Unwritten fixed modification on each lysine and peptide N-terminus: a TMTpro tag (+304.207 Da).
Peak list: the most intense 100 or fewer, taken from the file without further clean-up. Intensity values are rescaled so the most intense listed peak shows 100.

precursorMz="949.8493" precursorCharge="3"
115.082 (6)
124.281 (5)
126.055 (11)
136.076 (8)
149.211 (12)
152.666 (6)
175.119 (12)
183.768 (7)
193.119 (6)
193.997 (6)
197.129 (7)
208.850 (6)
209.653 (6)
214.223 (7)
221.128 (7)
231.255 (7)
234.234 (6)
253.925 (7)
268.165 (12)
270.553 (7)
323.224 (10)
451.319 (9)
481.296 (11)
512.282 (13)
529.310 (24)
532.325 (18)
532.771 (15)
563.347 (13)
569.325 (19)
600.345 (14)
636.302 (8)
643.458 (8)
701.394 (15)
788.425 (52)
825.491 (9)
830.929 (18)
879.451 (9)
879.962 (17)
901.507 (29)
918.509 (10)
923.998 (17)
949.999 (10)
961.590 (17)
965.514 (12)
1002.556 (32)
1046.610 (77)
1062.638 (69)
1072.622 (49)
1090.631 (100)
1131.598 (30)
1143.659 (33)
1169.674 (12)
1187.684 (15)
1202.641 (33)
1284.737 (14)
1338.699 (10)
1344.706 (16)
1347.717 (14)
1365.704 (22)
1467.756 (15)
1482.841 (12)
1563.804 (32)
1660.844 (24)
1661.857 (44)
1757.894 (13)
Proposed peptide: RPLGNFTPPPTYAETLSTAPVASR
Confidence in the match: 99%
Other contenders: none in contention
Formula: C122[13C]7H204N32[15N]2O38
Precursor mass error: +0.3 ppm
Matched intensity: 62%
Bonds covered: 13 of 23
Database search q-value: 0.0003
Source protein: Synaptopodin (Synpo, Q8CC35)
Protein's organism: Mus musculus
Ions assigned: 136.076 (immonium Y) | 175.119 (y(1)) | 197.129 (int. PV) | 268.165 (int. PLG) | 512.282 (y(5)-17) | 529.310 (y(5)) | 600.345 (y(6)) | 643.458 (a(3)) | 701.394 (y(7)) | 788.425 (y(8)) | 825.491 (b(5)-17) | 830.929 (y(16)^2) | 879.451 (y(17)^2) | 901.507 (y(9)) | 965.514 (b(15)-17^2) | 1002.556 (y(10)) | 1062.638 (a(7)) | 1072.622 (b(7)-18) | 1090.631 (b(7)) | 1131.598 (y(11)) | 1169.674 (b(8)-18) | 1187.684 (b(8)) | 1202.641 (y(12)) | 1284.737 (b(9)) | 1365.704 (y(13)) | 1482.841 (b(11)) | 1563.804 (y(15)) | 1660.844 (y(16)) | 1661.857 (y(16) 13C) | 1757.894 (y(17))

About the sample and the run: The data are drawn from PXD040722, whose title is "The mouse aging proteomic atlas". organism=Mus musculus. Recorded for this sample: strain: C57BL/6J; genotype: wild type; mixed in run: ages 6, 15, 24 and 30 months. The sample was digested using trypsin. What were the spectra measured on? Orbitrap Fusion Lumos.